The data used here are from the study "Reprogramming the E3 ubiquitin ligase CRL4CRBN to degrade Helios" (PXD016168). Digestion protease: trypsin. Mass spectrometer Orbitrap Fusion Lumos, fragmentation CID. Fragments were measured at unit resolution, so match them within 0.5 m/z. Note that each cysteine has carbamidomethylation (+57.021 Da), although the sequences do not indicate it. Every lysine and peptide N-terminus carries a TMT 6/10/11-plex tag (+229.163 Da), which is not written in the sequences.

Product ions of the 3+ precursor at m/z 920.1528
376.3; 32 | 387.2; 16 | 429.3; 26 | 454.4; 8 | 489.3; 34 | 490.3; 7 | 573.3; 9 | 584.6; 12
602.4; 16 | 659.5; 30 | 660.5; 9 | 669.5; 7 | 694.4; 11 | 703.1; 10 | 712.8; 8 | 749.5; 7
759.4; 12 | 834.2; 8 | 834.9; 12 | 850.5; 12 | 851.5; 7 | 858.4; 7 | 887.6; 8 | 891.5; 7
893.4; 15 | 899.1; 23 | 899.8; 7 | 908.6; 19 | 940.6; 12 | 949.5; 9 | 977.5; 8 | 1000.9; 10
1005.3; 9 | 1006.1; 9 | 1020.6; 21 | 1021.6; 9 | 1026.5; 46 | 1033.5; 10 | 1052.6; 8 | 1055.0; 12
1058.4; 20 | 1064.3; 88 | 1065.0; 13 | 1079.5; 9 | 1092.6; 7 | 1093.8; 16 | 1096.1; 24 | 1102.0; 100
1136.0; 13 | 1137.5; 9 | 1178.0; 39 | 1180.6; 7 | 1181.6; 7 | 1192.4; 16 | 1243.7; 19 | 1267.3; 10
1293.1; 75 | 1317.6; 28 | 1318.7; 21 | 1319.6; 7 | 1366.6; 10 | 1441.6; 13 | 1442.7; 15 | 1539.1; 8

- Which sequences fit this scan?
  #1 AGAPGPGLGLCSSSPTGGFVDASVLVR (prob. 99%)

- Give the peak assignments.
  - y3, 387.2
- b3, 429.3
- y5, 573.3
- y13^2, 659.5
- y14^2, 703.1
- y7, 759.4
- b8, 850.5
- b8 iso1, 851.5
- y8, 858.4
- b20^2, 1000.9
- b10, 1020.6
- b10 iso1, 1021.6
- b21^2, 1058.4
- b22^2, 1093.8
- b23^2, 1137.5
- b24-H2O^2, 1178.0
- b11, 1180.6
- b11 iso1, 1181.6
- b26^2, 1293.1
- y13, 1317.6
- y13 iso1, 1318.7
- b14, 1441.6

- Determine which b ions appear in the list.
  b3, b8, b10, b11, b14, b20, b21, b22, b23 and b26.